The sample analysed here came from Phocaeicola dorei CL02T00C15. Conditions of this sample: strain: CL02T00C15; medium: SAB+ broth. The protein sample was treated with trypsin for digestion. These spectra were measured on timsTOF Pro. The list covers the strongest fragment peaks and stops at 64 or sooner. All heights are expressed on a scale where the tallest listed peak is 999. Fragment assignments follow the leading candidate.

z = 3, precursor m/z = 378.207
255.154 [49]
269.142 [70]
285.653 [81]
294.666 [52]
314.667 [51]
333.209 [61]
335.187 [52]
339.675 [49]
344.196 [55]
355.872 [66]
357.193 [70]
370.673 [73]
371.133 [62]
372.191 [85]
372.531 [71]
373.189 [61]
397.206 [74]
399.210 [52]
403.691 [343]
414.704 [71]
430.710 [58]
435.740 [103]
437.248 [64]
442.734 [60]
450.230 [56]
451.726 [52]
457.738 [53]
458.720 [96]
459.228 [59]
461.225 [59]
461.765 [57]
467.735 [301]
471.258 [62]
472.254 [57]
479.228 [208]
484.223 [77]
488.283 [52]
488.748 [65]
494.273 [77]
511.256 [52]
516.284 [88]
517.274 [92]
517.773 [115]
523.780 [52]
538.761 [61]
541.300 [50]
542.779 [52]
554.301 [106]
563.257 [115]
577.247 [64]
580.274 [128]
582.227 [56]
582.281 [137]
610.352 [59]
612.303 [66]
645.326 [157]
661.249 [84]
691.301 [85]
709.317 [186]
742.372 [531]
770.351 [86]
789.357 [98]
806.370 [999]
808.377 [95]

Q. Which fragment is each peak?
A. 479.228: y4 | 580.274: y5 +T | 709.317: y6 +E | 806.370: y7 +P | 403.691: y7^2 | 467.735: y8^2 +K | 517.274: y9^2 +V | 563.257: y5-NH3 | 691.301: y6-H2O | 742.372: y7-CH4SO | 435.740: y8-CH4SO^2 | 459.228: y8-NH3^2 | 372.531: p-NH3^3 | 517.773: y9^2 iso1

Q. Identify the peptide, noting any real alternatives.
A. VVKPETAM(ox)NK - high, 99%

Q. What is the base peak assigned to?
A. Assignment for m/z 806.370: y7, i.e. the last 7 residues (PETAMNK), charge 1+.